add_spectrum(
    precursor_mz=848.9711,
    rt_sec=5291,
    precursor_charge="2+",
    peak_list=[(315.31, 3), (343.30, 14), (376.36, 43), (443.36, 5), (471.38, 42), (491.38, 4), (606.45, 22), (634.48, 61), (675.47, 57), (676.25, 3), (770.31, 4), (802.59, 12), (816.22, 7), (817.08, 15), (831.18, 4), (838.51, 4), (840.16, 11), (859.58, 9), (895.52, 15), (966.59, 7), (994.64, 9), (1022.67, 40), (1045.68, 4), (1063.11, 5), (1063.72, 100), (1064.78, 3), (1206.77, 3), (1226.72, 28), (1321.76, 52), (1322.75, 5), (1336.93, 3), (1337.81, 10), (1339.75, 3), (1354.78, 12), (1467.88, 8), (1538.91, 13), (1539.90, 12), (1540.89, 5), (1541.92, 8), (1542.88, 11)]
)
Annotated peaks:
- 315.31: a1
- 343.30: b1
- 376.36: y1
- 443.36: a2
- 471.38: b2
- 491.38: y2
- 606.45: a3
- 634.48: b3
- 675.47: y4
- 802.59: b5
- 838.51: y5
- 840.16: p-H2O++
- 859.58: b6
- 895.52: y6
- 966.59: y7
- 994.64: a7
- 1022.67: b7
- 1045.68: y8-H2O
- 1063.72: y8
- 1064.78: y8 isotope
- 1206.77: b9
- 1226.72: y9
- 1321.76: b10
- 1322.75: b10 isotope
- 1337.81: y10-NH3
- 1354.78: y10
Possible peptides:
1) (tmt)-LQYPAGYPSDK(tmt) (secure)
Molecular formula: C73[13C]8H123N15[15N]2O22
Theoretical neutral mass: 1695.9238 Da
Precursor error: +2.3 ppm
Cleavages seen: 9 of 10
Residues the ladder does not order: P8-S9

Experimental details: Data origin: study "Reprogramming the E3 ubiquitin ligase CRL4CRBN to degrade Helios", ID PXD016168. The sample comes from Homo sapiens. Conditions of this sample: run type: fraction series; strain: Jurkat; material: cells; health: T-cell acute lymphoblastic leukemia cell line; time: 4 hours; tmt channels: vehicle (DMSO) x3, ALV1 1 µM, ALV2 1 µM; fraction: 19. Proteins were subjected to digestion with trypsin. Fragment spectra were generated by CID and measured on Orbitrap Fusion Lumos. Fragments were measured at unit resolution, so match them within 0.5 m/z.